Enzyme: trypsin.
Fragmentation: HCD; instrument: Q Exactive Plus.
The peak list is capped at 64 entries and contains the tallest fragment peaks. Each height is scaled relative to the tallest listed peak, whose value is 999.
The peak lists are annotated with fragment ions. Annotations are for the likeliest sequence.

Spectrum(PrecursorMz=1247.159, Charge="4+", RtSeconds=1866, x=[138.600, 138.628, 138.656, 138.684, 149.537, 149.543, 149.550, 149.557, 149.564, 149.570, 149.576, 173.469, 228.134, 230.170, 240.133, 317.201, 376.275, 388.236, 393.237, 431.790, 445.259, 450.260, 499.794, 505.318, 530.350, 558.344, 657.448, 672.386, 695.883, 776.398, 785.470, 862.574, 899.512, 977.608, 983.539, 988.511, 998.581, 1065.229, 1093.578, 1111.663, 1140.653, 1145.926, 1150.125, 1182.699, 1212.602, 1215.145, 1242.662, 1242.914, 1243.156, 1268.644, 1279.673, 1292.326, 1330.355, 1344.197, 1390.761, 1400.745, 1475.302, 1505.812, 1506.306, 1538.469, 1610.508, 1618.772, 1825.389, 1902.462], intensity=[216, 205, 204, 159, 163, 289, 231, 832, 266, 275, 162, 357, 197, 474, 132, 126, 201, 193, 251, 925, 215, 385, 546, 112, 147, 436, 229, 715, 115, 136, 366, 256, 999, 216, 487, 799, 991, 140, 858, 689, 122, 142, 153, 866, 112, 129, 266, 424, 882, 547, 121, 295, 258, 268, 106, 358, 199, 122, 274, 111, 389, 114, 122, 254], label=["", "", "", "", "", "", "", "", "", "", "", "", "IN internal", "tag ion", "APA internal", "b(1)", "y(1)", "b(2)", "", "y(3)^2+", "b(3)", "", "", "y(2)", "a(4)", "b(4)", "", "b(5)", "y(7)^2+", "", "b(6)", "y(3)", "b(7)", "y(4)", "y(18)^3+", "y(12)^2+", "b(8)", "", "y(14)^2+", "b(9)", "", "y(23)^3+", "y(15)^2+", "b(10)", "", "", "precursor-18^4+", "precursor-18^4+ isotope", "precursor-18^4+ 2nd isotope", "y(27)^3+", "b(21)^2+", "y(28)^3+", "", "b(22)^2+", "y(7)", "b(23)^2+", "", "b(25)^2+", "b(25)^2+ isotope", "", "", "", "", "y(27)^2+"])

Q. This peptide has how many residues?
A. Residues: 37.

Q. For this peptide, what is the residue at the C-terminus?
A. Lysine, written K.

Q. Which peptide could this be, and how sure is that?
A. [+229.1629]-SAGINLNVIAPAAEGGEEDYK[+229.1629]EIPLPSQIC[+57.0215]SYYDK[+229.1629]EK[+229.1629] [0.99]